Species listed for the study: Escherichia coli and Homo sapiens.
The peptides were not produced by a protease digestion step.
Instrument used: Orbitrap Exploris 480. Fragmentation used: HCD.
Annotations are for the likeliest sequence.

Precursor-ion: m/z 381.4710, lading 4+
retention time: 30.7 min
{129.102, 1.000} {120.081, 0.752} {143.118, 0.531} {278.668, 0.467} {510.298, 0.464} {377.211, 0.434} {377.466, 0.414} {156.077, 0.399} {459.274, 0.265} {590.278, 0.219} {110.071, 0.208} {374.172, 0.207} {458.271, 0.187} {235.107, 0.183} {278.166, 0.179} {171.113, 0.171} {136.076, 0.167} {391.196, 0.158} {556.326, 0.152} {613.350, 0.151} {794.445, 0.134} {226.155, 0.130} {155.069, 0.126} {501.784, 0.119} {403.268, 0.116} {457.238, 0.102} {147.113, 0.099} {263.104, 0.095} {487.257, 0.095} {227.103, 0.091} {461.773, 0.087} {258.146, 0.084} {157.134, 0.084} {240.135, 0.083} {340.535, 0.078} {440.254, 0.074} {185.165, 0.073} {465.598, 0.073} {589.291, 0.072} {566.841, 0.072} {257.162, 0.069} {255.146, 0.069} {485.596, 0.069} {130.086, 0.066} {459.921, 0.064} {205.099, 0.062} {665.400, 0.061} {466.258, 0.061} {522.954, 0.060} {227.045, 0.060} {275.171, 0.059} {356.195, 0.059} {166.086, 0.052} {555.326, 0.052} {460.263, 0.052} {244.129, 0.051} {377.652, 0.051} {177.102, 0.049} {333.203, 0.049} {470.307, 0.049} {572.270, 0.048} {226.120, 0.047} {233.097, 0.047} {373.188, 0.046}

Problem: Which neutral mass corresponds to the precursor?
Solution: Computed: 1521.855 Da. Method: (m/z − 1.00728) × 4.

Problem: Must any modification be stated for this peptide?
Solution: Nope.

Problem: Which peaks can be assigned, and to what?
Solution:
| m/z | ion |
|---|---|
| 147.113 | y1 |
| 275.171 | y2 |
| 403.268 | y3 |
| 665.400 | y5 |
| 333.203 | y5(2+) |
| 794.445 | y6 |
| 461.773 | y7(2+) |
| 510.298 | y8(2+) |
| 340.535 | y8(3+) |
| 566.841 | y9(2+) |
| 465.598 | y11(3+) |
| 244.129 | b2 |
| 391.196 | b3 |
| 129.102 | y1-H2O |
| 130.086 | y1-NH3 |
| 257.162 | y2-H2O |
| 258.146 | y2-NH3 |
| 501.784 | y8-NH3(2+) |
| 226.120 | b2-H2O |
| 227.103 | b2-NH3 |
| 373.188 | b3-H2O |
| 374.172 | b3-NH3 |
| 487.257 | b4-NH3 |
| 377.211 | precursor-NH3(4+) |
| 120.081 | imm. F |
| 136.076 | imm. Y |
| 377.466 | precursor-NH3(4+) 13C |

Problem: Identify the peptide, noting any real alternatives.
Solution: KDFLPKEYVKQK (0.99)